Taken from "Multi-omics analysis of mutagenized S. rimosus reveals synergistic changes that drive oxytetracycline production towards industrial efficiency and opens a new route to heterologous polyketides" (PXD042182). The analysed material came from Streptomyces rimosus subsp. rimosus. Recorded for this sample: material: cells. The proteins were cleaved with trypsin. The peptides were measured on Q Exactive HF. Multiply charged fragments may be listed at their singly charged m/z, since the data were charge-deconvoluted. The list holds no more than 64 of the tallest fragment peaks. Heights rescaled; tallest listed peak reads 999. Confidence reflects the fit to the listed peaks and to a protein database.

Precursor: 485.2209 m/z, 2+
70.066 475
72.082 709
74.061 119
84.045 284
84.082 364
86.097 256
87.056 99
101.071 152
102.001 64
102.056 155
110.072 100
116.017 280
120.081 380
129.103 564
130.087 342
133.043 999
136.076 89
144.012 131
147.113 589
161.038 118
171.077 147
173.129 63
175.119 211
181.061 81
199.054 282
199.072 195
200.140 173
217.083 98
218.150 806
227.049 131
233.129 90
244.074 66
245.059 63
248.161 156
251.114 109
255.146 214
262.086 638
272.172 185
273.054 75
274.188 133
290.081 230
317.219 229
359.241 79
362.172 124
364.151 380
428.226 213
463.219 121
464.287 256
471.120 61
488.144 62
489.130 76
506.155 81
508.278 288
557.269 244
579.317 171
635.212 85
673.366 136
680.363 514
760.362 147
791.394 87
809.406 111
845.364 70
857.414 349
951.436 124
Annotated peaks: 147.113 is y1; 218.150 is y2; 317.219 is y3; 464.287 is y4; 579.317 is y5; 680.363 is y6; 809.406 is y7; 290.081 is b2; 506.155 is b4; 129.103 is y1-H2O; 130.087 is y1-NH3; 200.140 is y2-H2O; 791.394 is y7-H2O; 488.144 is b4-H2O; 635.212 is b5-H2O; 133.043 is a1; 262.086 is a2; 199.072 is int TD-H2O; 217.083 is int TD; 362.172 is int DFV; 364.151 is int TDF; 463.219 is int TDFV; 72.082 is Imm-V; 74.061 is Imm-T; 84.045 is Imm-E-H2O; 84.082 is Imm-K-NH3; 102.056 is Imm-E; 120.081 is Imm-F
Proposed sequence: C(+57.02)ETDFVAK
Certainty: 99%
Mods: carbamidomethylation on C1; Precursor mass error: -0.1 ppm; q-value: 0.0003; From protein: Elongation factor Ts (tsf, A0ABY3YYW5); Protein positions: 80-87; Organism: Streptomyces rimosus